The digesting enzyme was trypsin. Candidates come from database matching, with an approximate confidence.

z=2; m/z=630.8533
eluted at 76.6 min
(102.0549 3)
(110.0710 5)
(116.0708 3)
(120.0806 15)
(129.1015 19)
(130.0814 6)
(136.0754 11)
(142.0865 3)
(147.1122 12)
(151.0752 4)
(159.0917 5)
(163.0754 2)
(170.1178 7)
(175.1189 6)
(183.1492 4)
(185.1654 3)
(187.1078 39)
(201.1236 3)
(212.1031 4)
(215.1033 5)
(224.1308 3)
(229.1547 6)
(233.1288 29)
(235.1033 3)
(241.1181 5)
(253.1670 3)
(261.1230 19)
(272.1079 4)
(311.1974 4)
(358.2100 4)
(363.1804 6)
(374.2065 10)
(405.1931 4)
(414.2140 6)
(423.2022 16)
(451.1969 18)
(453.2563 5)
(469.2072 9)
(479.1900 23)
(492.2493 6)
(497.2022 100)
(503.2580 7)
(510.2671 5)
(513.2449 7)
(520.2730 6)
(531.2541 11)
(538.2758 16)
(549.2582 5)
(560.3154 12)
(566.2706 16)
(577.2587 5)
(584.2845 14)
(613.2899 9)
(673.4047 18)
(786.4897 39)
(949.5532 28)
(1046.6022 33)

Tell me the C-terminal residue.
That is lysine (K).

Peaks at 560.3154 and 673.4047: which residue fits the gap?
A gap of 113.0893 fits leucine or isoleucine (L/I), residue mass 113.0841.

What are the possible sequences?
  DVPYLINWLK: secure

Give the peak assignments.
y6 at 786.4897, a2 at 187.1078, y8 at 1046.6022, y7 at 949.5532, y1-H2O at 129.1015, y5 at 673.4047, y4 at 560.3154, y1 at 147.1122, Imm-Y at 136.0754, int PYL at 374.2065, int INW at 414.2140, b2 at 215.1033, Imm-W at 159.0917

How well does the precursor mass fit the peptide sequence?
Error in ppm: +0.5 (calculated m/z 630.8530).